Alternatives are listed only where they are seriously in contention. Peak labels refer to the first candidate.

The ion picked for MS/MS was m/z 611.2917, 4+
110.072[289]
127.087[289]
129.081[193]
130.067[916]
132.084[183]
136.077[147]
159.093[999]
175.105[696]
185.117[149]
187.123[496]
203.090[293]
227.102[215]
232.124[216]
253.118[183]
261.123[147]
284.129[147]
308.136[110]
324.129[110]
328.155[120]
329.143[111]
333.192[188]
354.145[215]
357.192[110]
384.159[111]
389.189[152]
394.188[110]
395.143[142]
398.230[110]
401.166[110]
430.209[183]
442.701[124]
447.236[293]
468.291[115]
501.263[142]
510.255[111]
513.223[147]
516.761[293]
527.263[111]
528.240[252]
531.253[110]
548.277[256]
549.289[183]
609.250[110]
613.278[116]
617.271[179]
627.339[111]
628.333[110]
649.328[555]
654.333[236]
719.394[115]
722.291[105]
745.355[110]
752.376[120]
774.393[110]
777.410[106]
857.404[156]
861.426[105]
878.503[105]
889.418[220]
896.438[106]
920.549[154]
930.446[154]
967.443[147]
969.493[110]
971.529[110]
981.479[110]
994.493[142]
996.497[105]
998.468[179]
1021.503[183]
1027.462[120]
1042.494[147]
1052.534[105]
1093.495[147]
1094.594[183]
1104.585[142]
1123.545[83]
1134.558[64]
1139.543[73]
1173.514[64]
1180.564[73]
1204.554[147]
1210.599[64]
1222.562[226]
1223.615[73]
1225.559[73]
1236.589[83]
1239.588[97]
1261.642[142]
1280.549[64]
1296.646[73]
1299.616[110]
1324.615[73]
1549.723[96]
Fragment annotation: 333.192 = y3+ | 447.236 = y4+ | 548.277 = y5+ | 649.328 = y6+ | 442.701 = b8++ | 1324.615 = b12+ | 998.468 = b18++ | 430.209 = y4-NH3+ | 531.253 = y5-NH3+ | 609.250 = b6-H2O+ | 1296.646 = a12+ | 324.129 = internal DHA | 354.145 = internal TDH | 468.291 = internal TRLP | 110.072 = H immonium | 159.093 = W immonium
Interpretation: AMTDHATRLPETPEGWTTNSAR, probability 0.90
PTMs: none
Calculated monoisotopic mass: 2441.1394 Da
Share of listed intensity explained: 24%
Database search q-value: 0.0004
Species: Corynebacterium glutamicum
Precursor neutral mass: 2441.138 Da
Residues the ladder does not order: A1-R8, L9-T12, P13-W16, S20-R22

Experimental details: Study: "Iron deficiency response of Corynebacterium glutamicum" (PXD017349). The sample under study is from Corynebacterium glutamicum ATCC 13032. Sample conditions: strain: ATCC 13032; genotype: wild type; material: cells; medium: glucose minimal medium; time: late exponential phase; treatment: regular iron; dose: 36 µM iron. The protein sample was treated with trypsin for digestion. Instrument | TripleTOF 6600.